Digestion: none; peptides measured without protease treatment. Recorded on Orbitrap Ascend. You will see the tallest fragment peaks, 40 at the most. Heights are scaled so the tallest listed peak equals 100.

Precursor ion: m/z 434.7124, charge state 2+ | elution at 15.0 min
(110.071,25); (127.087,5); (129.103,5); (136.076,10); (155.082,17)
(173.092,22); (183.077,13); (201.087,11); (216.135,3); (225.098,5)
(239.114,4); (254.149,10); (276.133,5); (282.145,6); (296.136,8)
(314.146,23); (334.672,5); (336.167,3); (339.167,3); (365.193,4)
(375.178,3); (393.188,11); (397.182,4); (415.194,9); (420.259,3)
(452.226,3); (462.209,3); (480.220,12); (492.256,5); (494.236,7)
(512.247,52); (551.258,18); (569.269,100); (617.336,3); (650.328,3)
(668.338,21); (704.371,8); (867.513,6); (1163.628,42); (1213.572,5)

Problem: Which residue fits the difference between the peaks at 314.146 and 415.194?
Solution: They sit 101.048 apart, and that matches threonine (T) (residue mass 101.048).

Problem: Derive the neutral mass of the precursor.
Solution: 867.410 Da. Working: subtract the proton mass 1.00728 from the m/z, then multiply by 2.

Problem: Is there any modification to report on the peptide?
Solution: No modifications to list.

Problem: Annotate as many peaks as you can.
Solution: y3 +HSA = 314.146 | y4 +T = 415.194 | y5 +P = 512.247 | y6 +G = 569.269 | y7 +V = 668.338 | y7 2+ = 334.672 | b2 +EA = 201.087 | y3-H2O = 296.136 | y4-H2O = 397.182 | y5-H2O = 494.236 | y6-H2O = 551.258 | y6-H2O 2+ = 276.133 | y7-H2O = 650.328 | b2-H2O = 183.077 | b3-H2O = 282.145 | b4-H2O = 339.167 | a2 = 173.092 | int GP-CO = 127.087 | int GP = 155.082 | int HS = 225.098 | int TH = 239.114 | int VGP = 254.149 | int PTH = 336.167 | int GPTH = 393.188 | imm H = 110.071

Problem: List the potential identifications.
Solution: {"EAVGPTHSA": "99%"}